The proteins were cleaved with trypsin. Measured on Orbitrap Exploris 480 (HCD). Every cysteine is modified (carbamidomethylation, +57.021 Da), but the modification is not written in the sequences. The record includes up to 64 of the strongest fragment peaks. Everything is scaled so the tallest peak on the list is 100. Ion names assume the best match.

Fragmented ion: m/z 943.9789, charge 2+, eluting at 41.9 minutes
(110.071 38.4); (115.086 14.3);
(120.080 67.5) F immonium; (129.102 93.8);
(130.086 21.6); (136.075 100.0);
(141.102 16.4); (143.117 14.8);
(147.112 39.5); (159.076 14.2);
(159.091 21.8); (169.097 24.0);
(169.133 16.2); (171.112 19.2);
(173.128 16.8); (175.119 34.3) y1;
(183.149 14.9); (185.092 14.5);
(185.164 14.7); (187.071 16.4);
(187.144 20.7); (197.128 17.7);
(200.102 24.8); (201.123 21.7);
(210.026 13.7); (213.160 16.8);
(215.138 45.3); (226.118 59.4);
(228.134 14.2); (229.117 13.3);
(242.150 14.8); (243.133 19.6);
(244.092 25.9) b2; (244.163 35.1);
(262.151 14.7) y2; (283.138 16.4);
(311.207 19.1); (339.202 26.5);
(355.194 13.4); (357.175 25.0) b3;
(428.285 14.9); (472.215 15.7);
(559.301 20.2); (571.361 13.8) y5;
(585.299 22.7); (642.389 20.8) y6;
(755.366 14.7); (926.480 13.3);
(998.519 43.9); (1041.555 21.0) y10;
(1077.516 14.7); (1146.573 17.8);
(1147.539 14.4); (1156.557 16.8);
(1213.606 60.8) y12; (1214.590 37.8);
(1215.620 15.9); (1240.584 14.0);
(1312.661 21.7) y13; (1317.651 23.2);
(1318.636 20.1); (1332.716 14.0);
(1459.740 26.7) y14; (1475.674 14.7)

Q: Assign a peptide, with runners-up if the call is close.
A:
  ENLAFVGDGINDAPVLSR 0.98

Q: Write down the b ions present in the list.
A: b2 and b3.

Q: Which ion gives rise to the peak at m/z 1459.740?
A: The identity of the m/z 1459.740 peak is y14: the last 14 residues (FVGDGINDAPVLSR), charge 1+.